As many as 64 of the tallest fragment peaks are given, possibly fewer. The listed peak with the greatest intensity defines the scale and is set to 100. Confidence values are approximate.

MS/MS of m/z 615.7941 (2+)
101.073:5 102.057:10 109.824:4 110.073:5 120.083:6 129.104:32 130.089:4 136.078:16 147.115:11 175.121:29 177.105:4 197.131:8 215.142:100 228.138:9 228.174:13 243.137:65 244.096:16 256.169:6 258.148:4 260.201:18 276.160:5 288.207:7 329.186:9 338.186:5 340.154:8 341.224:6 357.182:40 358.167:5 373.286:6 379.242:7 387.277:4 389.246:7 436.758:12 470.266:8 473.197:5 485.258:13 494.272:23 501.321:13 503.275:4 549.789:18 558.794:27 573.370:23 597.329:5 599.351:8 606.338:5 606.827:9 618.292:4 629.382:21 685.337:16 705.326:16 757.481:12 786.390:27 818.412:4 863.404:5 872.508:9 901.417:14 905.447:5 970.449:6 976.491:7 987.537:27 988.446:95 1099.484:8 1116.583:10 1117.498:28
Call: IESDTAEFYR - 99%
Elemental formula: C54H79N13O20 | Explained intensity: 46% | Neutral mass: 1229.574 Da | Residues the ladder does not order: A6-E7
Matched peaks: 175.121 y_1 +R, 338.186 y_2 +Y, 485.258 y_3 +F, 685.337 y_5 +AE, 786.390 y_6 +T, 901.417 y_7 +D, 988.446 y_8 +S, 1117.498 y_9 +E, 243.137 b_2 +IE, 970.449 y_8-H2O, 1099.484 y_9-H2O, 215.142 a_2, 102.057 E immonium, 120.083 F immonium, 136.078 Y immonium

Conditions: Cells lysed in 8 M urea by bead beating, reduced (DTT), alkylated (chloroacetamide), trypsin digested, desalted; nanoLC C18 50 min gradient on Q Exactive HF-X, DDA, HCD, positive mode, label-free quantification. Recorded for this sample: material: bacterial cells; medium: meat simulation medium; time: exponential growth phase. Protein digestion was performed with trypsin. The mass spectrometer used was Q Exactive HF-X, with HCD as the fragmentation method.